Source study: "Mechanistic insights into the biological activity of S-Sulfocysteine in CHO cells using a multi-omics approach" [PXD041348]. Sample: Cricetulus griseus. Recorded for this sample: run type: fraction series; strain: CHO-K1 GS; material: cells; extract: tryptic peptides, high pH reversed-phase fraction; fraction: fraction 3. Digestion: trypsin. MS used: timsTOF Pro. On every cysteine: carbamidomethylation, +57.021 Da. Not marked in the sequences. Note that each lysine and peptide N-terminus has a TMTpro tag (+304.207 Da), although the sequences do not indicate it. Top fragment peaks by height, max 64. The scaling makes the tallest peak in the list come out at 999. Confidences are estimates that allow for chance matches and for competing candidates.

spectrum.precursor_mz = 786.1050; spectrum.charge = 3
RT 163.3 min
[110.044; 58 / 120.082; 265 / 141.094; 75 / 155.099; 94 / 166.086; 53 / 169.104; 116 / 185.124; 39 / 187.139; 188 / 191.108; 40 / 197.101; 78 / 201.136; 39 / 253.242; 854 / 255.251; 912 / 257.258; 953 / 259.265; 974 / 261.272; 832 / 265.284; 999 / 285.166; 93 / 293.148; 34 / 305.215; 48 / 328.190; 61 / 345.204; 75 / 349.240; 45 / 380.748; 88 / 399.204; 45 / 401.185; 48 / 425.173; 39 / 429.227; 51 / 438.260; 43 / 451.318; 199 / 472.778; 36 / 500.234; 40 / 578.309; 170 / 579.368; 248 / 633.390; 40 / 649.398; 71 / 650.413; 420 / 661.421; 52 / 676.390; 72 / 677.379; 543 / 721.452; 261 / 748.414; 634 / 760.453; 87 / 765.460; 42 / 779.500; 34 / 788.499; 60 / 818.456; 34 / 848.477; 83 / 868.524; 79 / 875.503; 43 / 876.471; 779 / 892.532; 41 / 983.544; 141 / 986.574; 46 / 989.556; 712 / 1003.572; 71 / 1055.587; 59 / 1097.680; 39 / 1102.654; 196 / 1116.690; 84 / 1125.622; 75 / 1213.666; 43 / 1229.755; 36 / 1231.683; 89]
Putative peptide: GSEVAQLLEAADFAAQK
P(correct): 0.99
Modifications: only the fixed ones; Chemical formula: C92[13C]14H172N22[15N]4O33; Precursor mass error: +0.0 ppm; Share of listed intensity explained: 36%; Bonds covered: 11 of 16; Protein match: Guanosine-3',5'-bis(diphosphate) 3'-pyrophosphohydrolase MESH1 (Hddc3, G3IG19); Protein positions: 2-18; Measured neutral mass: 2355.293 Da; Order not shown by the fragments: G1-E3, L8-E9, A15-Q16
Marked peaks: b6 876.471 | b7 989.556 | b5 748.414 | b4 677.379 | y3 650.413 | immonium F 120.082 | y4 721.452 | y1 451.318 | b3 578.309 | y6 983.544 | b9 1231.683 | a6 848.477 | y5 868.524 | y8 1125.622 | tag ion 305.215 | b9-H2O 1213.666 | y3-NH3 633.390